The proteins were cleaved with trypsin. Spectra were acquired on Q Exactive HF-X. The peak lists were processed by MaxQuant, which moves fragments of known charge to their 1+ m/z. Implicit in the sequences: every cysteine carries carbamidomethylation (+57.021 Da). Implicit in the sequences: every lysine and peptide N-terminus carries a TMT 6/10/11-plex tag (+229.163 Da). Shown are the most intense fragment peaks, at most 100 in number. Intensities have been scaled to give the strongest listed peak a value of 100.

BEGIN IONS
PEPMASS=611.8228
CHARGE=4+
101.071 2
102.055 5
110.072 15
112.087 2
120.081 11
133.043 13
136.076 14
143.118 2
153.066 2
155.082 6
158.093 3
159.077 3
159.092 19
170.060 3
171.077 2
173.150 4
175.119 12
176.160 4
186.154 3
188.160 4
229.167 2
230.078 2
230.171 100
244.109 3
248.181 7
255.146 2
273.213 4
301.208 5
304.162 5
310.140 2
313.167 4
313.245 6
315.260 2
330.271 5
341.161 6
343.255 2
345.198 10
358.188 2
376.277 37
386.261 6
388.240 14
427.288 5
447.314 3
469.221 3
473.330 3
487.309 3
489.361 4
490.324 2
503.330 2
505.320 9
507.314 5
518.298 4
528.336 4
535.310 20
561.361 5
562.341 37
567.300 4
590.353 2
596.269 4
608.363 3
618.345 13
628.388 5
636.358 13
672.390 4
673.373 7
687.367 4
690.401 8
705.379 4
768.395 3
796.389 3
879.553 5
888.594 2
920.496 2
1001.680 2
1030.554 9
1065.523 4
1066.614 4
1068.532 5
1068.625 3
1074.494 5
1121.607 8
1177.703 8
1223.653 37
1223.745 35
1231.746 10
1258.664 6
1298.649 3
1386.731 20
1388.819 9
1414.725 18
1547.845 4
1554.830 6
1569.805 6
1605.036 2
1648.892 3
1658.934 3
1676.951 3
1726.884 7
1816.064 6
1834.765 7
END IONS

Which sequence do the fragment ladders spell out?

Since the precursor at m/z 611.8228 has charge 4+, its neutral mass is 2443.262 Da.

Take water plus a proton (19.018) as the start and read the y series from the C-terminus:
y1 376.277: +357.259 = K(+229.16)
y2 505.320: +129.043 = E
y3 562.341: +57.021 = G
y4 690.401: +128.060 = Q
y(n) 1030.554: +340.153 = a gap (residues unknown)
y(n) 1547.845: +517.291 = a gap consistent with C(+57.02) + K(+229.16)
y(n) 1648.892: +101.047 = T
Remaining mass between the last y ion and MH+: 795.38 = a gap (residues unknown)

Start at 1.007 (a proton) and follow the b series from the N-terminus:
b1 301.208: +300.201 = A with the terminal +229.16
b2 388.240: +87.032 = S
b3 535.310: +147.070 = F
b4 636.358: +101.048 = T
b5 796.389: +160.031 = C(+57.02)
b(n) 1414.725: +618.336 = a gap (residues unknown)

Result: ASFTCT<517.291><340.153>QGEK, incomplete where a mass is shown.

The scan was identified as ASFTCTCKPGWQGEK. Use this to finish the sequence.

517.291 Da is C[Carbamidomethyl]K[TMT6plex], whose residues add up to 517.289.
340.153 Da is PGW, whose residues add up to 340.154.
Whole peptide: calculated 2443.260 Da, measured 2443.262.

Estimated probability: 99%
Assignments:
mz,ion
101.071,Imm-Q
102.055,Imm-E
120.081,Imm-F
133.043,Imm-C(cam)
159.092,Imm-W
230.171,tag ion
273.213,a1
301.208,b1
341.161,int PGW
376.277,y1
388.240,b2
469.221,int PGWQ
487.309,y2-H2O
505.320,y2
507.314,a3
535.310,b3
562.341,y3
608.363,a4
618.345,b4-H2O
636.358,b4
672.390,y4-H2O
673.373,y4-NH3
690.401,y4
768.395,a5
796.389,b5
1030.554,y7
1386.731,a8
1414.725,b8
1547.845,y9
1648.892,y10